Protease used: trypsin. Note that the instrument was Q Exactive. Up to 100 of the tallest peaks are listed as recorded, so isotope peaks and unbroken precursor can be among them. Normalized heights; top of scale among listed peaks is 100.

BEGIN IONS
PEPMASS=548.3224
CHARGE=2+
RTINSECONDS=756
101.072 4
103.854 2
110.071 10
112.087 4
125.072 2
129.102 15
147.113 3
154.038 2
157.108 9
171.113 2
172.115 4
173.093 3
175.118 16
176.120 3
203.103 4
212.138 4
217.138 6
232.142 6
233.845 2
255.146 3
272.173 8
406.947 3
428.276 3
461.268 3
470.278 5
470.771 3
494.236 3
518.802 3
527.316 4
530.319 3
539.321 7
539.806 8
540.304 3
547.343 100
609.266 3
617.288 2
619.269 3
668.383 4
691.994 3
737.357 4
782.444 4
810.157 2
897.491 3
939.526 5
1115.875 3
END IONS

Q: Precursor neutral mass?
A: The neutral mass is 1094.630 Da, from (m/z − 1.00728) × 2.

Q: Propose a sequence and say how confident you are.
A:
* RPTALERPR: 99%

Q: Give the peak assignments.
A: 112.09: imm R-NH3, 157.11: y(1)-H2O, 175.12: y(1), 176.12: y(1) 13C, 255.15: y(2)-NH3, 272.17: y(2), 428.28: y(3), 461.27: b(8)^2, 470.28: y(8)^2, 539.32: b(5), 539.81: precursor-NH3^2, 540.30: precursor-NH3^2 13C, 668.38: b(6), 939.53: y(8)

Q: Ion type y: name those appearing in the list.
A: y1, y2, y3 and y8.